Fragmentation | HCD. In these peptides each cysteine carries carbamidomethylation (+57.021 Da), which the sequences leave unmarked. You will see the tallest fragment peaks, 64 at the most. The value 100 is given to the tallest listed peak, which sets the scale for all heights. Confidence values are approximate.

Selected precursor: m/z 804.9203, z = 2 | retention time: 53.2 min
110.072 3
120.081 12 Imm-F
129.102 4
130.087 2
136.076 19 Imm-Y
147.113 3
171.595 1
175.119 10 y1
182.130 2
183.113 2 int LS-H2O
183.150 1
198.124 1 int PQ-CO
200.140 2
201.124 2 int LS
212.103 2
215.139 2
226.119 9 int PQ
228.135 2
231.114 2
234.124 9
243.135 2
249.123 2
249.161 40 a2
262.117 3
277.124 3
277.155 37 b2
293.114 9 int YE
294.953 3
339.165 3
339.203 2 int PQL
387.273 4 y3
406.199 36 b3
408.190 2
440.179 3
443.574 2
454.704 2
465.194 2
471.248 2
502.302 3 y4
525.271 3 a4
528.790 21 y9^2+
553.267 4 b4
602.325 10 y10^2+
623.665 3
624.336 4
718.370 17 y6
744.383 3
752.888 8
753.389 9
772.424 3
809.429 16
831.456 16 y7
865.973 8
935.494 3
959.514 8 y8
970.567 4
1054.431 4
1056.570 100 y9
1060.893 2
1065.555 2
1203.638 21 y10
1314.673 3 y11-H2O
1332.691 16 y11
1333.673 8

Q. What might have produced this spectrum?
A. IYEFPQLSEDVIR
Conf.: 0.99

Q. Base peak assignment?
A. That peak, m/z 1056.570, is y9: the last 9 residues (PQLSEDVIR), charge 1+.

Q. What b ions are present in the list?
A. b2, b3 and b4.

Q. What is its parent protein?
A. Protein unc-119 homolog B (UNC119B, A6NIH7), residues 204 to 216.